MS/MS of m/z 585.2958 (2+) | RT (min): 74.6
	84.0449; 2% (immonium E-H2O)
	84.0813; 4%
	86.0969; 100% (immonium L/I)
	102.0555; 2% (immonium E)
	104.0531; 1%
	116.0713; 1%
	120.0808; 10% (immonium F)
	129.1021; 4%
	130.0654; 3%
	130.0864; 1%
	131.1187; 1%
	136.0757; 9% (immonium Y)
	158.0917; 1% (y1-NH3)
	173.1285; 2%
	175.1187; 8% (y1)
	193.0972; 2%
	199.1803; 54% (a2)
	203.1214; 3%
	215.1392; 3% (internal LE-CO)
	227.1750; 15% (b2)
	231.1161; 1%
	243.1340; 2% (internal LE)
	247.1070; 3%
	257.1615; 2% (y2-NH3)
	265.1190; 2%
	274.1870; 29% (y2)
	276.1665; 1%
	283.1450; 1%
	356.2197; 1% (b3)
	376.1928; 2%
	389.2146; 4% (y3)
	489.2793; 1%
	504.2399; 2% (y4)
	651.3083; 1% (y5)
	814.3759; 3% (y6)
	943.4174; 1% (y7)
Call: LLEYFDDVR
Match probability: 0.99
Alternatives: none in contention
Modified residues: none
Formula: C54H80N12O17
Theoretical neutral mass: 1168.5764 Da
Mass error: +0.5 ppm
Share of listed intensity explained: 88%
Bond coverage: 7 of 8
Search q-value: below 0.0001
Protein match: Putative alp7A (BG04_366, A0A0B6APL8)
Precursor neutral mass: 1168.577 Da
Order taken from the database: none

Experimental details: In terms of species, the sample is from Priestia megaterium NBRC 15308 = ATCC 14581. The sample: strain: NBRC 15308 (ATCC 14581). The digestion used trypsin. Instrument used: Q Exactive.